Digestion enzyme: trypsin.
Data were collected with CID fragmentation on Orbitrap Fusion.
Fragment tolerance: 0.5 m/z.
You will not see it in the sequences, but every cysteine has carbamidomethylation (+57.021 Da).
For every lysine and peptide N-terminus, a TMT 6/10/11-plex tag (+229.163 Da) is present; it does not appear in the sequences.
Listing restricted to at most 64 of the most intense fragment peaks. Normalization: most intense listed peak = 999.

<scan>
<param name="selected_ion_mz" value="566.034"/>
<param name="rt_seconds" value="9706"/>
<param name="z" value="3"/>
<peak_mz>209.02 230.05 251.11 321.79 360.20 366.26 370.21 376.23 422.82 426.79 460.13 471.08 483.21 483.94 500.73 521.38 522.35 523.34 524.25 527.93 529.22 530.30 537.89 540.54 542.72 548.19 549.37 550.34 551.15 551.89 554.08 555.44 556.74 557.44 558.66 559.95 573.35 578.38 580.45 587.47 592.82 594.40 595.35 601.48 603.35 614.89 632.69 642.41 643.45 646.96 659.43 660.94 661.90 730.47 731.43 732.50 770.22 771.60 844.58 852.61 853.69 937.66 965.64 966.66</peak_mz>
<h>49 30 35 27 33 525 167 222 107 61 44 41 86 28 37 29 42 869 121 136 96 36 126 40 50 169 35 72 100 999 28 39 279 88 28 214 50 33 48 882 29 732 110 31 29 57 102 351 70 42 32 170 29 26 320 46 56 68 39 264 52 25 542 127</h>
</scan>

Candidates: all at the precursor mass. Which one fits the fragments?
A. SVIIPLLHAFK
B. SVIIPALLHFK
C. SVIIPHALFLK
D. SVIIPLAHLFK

Choose A, SVIIPLLHAFK.

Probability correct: 0.99
Annotation: 366.26 -> y4^2 | 370.21 -> b5^2 | 376.23 -> y1 | 422.82 -> y5^2 | 426.79 -> b6^2 | 483.21 -> b7^2 | 523.34 -> y2 | 524.25 -> y2 M+1 | 527.93 -> y7^2 | 529.22 -> b3 | 530.30 -> b3 M+1 | 551.89 -> b8^2 | 559.95 -> prec-18^3 | 587.47 -> b9^2 | 594.40 -> y3 | 595.35 -> y3 M+1 | 642.41 -> b4 | 643.45 -> b4 M+1 | 660.94 -> b10^2 | 731.43 -> y4 | 732.50 -> y4 M+1 | 844.58 -> y5 | 852.61 -> b6 | 853.69 -> b6 M+1 | 965.64 -> b7 | 966.66 -> b7 M+1